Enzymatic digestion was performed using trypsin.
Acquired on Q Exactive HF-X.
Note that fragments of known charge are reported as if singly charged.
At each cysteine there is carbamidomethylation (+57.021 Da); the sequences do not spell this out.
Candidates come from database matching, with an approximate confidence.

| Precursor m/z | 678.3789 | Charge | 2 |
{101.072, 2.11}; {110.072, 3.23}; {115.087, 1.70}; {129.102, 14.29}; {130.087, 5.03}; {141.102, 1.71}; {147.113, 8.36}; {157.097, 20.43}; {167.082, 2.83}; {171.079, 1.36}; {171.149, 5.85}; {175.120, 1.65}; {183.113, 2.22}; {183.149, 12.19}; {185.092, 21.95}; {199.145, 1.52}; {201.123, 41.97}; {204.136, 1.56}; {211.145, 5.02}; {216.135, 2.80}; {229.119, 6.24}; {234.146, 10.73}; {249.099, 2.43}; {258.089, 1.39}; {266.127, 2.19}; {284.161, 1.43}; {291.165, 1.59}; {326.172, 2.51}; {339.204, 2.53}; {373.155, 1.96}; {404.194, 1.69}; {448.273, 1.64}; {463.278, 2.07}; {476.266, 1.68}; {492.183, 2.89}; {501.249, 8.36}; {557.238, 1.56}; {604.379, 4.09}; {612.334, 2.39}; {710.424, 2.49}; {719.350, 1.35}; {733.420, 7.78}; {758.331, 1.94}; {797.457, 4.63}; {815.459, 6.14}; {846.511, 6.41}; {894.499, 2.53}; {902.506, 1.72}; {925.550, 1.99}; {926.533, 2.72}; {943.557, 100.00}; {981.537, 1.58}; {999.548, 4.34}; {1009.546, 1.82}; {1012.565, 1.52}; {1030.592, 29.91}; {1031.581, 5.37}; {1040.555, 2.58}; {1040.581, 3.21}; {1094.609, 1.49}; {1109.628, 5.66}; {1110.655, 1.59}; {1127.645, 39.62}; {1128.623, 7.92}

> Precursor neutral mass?
1354.743 Da, from (m/z − 1.00728) × 2.

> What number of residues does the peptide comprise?
Number of residues: 12.

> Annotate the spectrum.
129.102 is y1-18, 130.087 is y1-17, 147.113 is y1, 157.097 is internal PS-28, 167.082 is internal PS-18, 183.149 is internal LP-28, 185.092 is internal PS, 201.123 is a2, 211.145 is internal LP, 216.135 is y2-18, 229.119 is b2, 234.146 is y2, 326.172 is b3, 448.273 is y4, 463.278 is y8-18^2, 604.379 is y5, 710.424 is internal PIERTI, 733.420 is y6, 846.511 is y7, 925.550 is y8-18, 926.533 is y8-17, 943.557 is y8, 1030.592 is y9, 1109.628 is y10-18, 1127.645 is y10

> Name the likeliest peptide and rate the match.
DLPSPIERTISK
Est. probability: 99%
Other possibilities: n/a